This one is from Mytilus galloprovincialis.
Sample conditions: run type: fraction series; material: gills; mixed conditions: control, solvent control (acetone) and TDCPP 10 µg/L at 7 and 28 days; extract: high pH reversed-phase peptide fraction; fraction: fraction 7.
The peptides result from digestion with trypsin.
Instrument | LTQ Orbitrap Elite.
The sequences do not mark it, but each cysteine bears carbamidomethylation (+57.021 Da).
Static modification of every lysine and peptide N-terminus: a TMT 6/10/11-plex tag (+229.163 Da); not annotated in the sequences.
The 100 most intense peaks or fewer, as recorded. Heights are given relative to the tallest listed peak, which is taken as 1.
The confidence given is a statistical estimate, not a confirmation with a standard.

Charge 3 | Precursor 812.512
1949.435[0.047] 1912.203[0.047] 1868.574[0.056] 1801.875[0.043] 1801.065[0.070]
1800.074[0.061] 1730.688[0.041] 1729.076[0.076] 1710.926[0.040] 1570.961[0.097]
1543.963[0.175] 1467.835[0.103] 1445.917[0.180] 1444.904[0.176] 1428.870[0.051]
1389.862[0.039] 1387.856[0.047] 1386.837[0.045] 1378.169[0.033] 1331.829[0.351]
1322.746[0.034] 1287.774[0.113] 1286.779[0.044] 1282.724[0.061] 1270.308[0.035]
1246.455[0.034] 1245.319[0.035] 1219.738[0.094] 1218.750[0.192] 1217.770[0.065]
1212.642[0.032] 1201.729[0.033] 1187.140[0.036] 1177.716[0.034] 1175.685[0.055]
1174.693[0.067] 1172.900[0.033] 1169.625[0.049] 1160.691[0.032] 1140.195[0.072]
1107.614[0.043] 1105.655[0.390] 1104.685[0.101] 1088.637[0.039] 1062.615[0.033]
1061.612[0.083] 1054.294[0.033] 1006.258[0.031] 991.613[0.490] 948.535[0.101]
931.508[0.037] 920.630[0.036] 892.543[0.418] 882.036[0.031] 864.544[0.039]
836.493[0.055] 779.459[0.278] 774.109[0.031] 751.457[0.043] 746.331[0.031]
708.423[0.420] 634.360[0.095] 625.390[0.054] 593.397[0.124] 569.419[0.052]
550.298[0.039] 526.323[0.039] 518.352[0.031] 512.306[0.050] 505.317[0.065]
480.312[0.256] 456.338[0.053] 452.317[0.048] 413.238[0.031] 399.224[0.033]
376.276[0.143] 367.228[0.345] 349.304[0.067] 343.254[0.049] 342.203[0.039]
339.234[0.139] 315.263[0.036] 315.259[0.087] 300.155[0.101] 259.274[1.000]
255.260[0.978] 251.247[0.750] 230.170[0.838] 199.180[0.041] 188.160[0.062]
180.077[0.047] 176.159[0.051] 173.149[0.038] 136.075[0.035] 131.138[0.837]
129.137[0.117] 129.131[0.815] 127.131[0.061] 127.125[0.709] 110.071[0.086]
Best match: HLLDALVLLINKEEK (99%)
Molecular formula: C104[13C]12H198N23[15N]3O29; Calculated mass: 2434.5132 Da; Bond coverage: 14 of 14; Protein: Cofilin (MGAL_10B014486, A0A8B6CVU1); Protein positions: 28-42; Taxon: Mytilus galloprovincialis; Order not shown by the fragments: none
Annotated peaks:
110.071 → H immonium
127.125 → reporter
127.131 → reporter
129.131 → reporter
129.137 → reporter
131.138 → reporter
230.170 → whole tag
300.155 → int LDA
339.234 → a1
342.203 → int LLD
367.228 → b1
376.276 → y1
399.224 → int DALV
413.238 → int LLDA
452.317 → a2
480.312 → b2
505.317 → y2
593.397 → b3
634.360 → y3
708.423 → b4
779.459 → b5
864.544 → y11++
892.543 → b6
991.613 → b7
1088.637 → y5-NH3
1104.685 → b8
1105.655 → y5
1201.729 → y6-NH3
1217.770 → b9
1218.750 → y6
1331.829 → y7
1444.904 → b11
1445.917 → b11 M+1
1543.963 → y9